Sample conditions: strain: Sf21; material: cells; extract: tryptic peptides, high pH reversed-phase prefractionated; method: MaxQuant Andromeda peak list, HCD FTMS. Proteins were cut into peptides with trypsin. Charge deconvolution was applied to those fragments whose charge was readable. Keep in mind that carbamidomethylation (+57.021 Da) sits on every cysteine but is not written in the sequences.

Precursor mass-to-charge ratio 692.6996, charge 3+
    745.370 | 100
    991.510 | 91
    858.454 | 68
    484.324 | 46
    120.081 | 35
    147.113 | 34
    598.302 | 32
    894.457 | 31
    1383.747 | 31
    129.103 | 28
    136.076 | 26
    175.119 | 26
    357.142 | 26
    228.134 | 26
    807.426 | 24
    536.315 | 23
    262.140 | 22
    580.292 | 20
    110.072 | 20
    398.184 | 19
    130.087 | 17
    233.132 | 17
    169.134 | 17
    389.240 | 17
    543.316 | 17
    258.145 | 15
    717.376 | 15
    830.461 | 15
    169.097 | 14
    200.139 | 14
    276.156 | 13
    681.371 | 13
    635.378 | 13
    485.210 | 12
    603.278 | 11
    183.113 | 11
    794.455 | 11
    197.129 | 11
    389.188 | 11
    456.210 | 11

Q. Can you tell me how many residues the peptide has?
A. Length: 18 residues.

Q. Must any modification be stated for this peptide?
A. Affirmative: oxidation on M1.

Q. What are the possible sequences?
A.
* M[+15.9949]IHSLFIINPSGDVFLEK (prob. 99%)

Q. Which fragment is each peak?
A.
- 745.370: b6
- 991.510: y9
- 858.454: b7
- 120.081: imm. F
- 147.113: y1
- 598.302: b5
- 894.457: y8
- 129.103: y1-H2O
- 357.142: internal PSGD
- 228.134: internal IN
- 807.426: y7
- 580.292: b5-H2O
- 110.072: imm. H
- 398.184: b3
- 130.087: y1-NH3
- 233.132: a2
- 389.240: y3
- 258.145: y2-H2O
- 717.376: a6
- 830.461: a7
- 200.139: internal IN-CO
- 276.156: y2
- 681.371: b6-CH4SO
- 635.378: y5
- 603.278: internal PSGDVF
- 794.455: b7-CH4SO
- 197.129: b2-CH4SO
- 456.210: internal PSGDV

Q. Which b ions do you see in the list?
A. b3, b5, b6 and b7.

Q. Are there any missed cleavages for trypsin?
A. No site was missed.

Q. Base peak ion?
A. What appears at m/z 745.370 is b6, namely the first 6 residues (MIHSLF), charge 1+.

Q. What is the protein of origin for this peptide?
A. AP-3 complex subunit mu-1 (LOC118262264, A0A2H1W3L6, Spodoptera frugiperda), residues 1 to 18; it is shared, with other genes numbering 1.